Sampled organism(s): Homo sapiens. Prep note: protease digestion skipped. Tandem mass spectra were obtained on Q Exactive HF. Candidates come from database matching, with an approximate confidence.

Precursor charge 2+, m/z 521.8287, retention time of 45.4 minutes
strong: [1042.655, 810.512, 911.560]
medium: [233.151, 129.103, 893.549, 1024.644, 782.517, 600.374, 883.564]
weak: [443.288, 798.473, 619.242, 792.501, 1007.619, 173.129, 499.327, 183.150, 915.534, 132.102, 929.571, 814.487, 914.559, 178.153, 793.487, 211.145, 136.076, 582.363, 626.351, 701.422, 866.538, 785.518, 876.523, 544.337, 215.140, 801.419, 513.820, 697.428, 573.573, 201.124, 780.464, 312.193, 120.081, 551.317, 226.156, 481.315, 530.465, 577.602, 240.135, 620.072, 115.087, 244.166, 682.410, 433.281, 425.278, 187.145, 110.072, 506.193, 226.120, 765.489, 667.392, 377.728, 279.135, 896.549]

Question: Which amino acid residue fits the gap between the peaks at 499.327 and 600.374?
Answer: Gap of 101.047 observed, consistent with residue mass 101.048 for threonine (T).

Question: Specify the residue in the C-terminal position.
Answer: Leucine or isoleucine, symbol L/I.

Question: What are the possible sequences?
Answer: KEKITPLTL
Confidence: confident, 99%

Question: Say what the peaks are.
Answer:
132.102	y1+
183.150	internal-PL-CO
211.145	internal-PL
215.140	y2-H2O+
233.151	y2+
240.135	b2-H2O+
312.193	internal-ITP
425.278	y4-H2O+
443.288	y4+
481.315	b4-H2O+
499.327	b4+
544.337	y5+
582.363	b5-H2O+
600.374	b5+
697.428	b6+
782.517	a7+
785.518	y7+
792.501	b7-H2O+
793.487	b7-NH3+
810.512	b7+
883.564	a8+
893.549	b8-H2O+
896.549	y8-H2O+
911.560	b8+
914.559	y8+
1042.655	prec+